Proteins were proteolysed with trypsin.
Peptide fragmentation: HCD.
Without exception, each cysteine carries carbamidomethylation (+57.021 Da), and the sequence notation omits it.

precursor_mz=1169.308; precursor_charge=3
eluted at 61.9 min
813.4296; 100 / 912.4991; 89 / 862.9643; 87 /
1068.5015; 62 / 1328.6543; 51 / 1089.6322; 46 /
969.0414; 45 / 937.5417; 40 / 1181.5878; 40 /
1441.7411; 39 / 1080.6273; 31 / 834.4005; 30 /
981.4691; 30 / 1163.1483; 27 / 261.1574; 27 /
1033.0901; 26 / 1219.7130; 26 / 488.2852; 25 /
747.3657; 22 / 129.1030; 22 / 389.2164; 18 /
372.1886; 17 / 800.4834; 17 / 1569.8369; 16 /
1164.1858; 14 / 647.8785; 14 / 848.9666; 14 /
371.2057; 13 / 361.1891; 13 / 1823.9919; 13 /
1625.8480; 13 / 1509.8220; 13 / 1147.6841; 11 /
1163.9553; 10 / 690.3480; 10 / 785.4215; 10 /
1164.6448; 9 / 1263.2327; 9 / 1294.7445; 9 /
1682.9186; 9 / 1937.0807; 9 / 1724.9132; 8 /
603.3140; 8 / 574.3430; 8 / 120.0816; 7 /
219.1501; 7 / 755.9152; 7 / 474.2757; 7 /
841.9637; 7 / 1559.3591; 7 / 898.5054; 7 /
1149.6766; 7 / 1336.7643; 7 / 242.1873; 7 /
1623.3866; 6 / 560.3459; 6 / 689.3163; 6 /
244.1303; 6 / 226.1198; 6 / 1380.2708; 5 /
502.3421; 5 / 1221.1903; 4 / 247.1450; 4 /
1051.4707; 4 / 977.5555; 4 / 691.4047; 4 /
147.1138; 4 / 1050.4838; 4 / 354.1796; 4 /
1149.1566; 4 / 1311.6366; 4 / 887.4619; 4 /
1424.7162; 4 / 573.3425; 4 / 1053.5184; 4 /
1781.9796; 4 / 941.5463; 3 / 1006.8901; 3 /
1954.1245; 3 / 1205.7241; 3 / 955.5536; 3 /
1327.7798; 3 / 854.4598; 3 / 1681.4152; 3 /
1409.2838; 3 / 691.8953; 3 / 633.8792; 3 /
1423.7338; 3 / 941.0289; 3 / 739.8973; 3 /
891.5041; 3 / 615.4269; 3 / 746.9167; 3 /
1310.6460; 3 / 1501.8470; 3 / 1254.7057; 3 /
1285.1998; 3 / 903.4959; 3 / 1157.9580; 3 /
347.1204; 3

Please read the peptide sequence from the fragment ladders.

The uncharged mass of the precursor at m/z 1169.308 (3+) is 3504.902 Da.

y series (read from the C-terminus; start 19.018, water plus a proton):
y1 147.1138: +128.0960 = K
y2 261.1574: +114.0436 = N
y3 389.2164: +128.0590 = Q
y4 488.2852: +99.0688 = V
y5 603.3140: +115.0288 = D
y6 690.3480: +87.0340 = S
y7 747.3657: +57.0177 = G
y8 834.4005: +87.0348 = S
y9 981.4691: +147.0686 = F
y10 1068.5015: +87.0324 = S
y11 1181.5878: +113.0863 = L/I
y12 1328.6543: +147.0665 = F
y13 1441.7411: +113.0868 = L/I
y14 1569.8369: +128.0958 = K
y15 1682.9186: +113.0817 = L/I
y16 1781.9796: +99.0610 = V
MH+ minus the last y ion: 1723.93 = a stretch that the mass alone does not identify

b series from the N-terminal end, starting value H+ (1.007):
b2 247.1450: +246.1377 = maybe F + V; order not shown
b3 361.1891: +114.0441 = N
b4 474.2757: +113.0866 = L/I
b5 573.3425: +99.0668 = V
b7 800.4834: +227.1409 = maybe A + R, or L/I + N, or Q + V; order not shown
b8 937.5417: +137.0583 = H
b10 1147.6841: +210.1424 = maybe L/I + P; order not shown
b11 1294.7445: +147.0604 = F
b 1625.8480: +331.1035 = a stretch that the mass alone does not identify
b 1724.9132: +99.0652 = V
b 1823.9919: +99.0787 = V
b 1937.0807: +113.0888 = L/I

What the steps support is (246.1377 Da)NLV(227.1409 Da)H(210.1424 Da)F(331.1035 Da)VVLKLFLSFSGSDVQNK; they leave the rest open. L stands for leucine or isoleucine, which have the same mass.

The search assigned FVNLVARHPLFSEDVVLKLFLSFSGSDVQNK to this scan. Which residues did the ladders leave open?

FV weighs 246.137, for the gap of 246.1377.
AR weighs 227.138, for the gap of 227.1409.
PL weighs 210.137, for the gap of 210.1424.
SED weighs 331.102, for the gap of 331.1035.
Calculated mass 3504.877 Da; observed 3504.902 Da.

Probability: 0.99
Fragment annotation: 147.1138 y1, 261.1574 y2, 389.2164 y3, 488.2852 y4, 603.3140 y5, 690.3480 y6, 747.3657 y7, 834.4005 y8, 981.4691 y9, 1068.5015 y10, 1181.5878 y11, 1328.6543 y12, 1441.7411 y13, 1569.8369 y14, 785.4215 y14(2+), 1682.9186 y15, 841.9637 y15(2+), 1781.9796 y16, 891.5041 y16(2+), 941.0289 y17(2+), 1285.1998 y23(2+), 247.1450 b2, 361.1891 b3, 474.2757 b4, 573.3425 b5, 800.4834 b7, 937.5417 b8, 1147.6841 b10, 574.3430 b10(2+), 1294.7445 b11, 647.8785 b11(2+), 755.9152 b13(2+), 1625.8480 b14, 813.4296 b14(2+), 1724.9132 b15, 862.9643 b15(2+), 1823.9919 b16, 912.4991 b16(2+), 1937.0807 b17, 969.0414 b17(2+), 1033.0901 b18(2+), 1089.6322 b19(2+), 1219.7130 b21(2+), 1263.2327 b22(2+), 1336.7643 b23(2+), 1380.2708 b24(2+), 1509.8220 b27(2+), 1559.3591 b28(2+), 1623.3866 b29(2+), 129.1030 y1-18, 244.1303 y2-17, 371.2057 y3-18, 372.1886 y3-17, 1050.4838 y10-18, 1051.4707 y10-17, 1310.6460 y12-18, 1311.6366 y12-17, 1423.7338 y13-18, 1424.7162 y13-17, 746.9167 b13-18(2+), 903.4959 b16-18(2+), 1080.6273 b19-18(2+), 1254.7057 b22-17(2+), 219.1501 a2, 242.1873 int. LK, 347.1204 int. SGSD, 502.3421 int. LKLF, 689.3163 int. PLFSED, 120.0816 imm. F